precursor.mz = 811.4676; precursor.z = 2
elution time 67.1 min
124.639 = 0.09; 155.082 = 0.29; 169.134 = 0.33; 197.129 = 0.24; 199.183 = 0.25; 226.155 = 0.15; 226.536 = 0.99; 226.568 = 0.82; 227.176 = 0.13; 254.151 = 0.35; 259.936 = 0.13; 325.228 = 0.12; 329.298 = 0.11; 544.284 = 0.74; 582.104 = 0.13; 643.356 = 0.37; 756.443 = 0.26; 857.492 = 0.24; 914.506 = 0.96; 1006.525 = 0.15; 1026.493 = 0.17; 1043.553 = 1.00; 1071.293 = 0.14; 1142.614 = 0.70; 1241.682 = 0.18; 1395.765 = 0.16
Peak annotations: 544.284 y5, 643.356 y6, 756.443 y7, 857.492 y8, 914.506 y9, 1043.553 y10, 1142.614 y11, 1241.682 y12, 1395.765 y14, 227.176 b2, 199.183 a2, 155.082 int. GP, 169.134 int. PV-CO, 197.129 int. PV, 254.151 int. GPV
Rank 1: LLGPVVEGTIVPNGTR, confident
PTMs: none | Molecular formula: C72H124N20O22 | Calculated mass: 1620.9199 Da | Bonds covered: 9 of 15 | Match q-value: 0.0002

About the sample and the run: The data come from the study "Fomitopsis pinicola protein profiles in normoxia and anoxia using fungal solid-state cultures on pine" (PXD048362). organism=Fomitopsis pinicola. The peptides result from digestion with trypsin. Mass spectrometer: Orbitrap Exploris 480.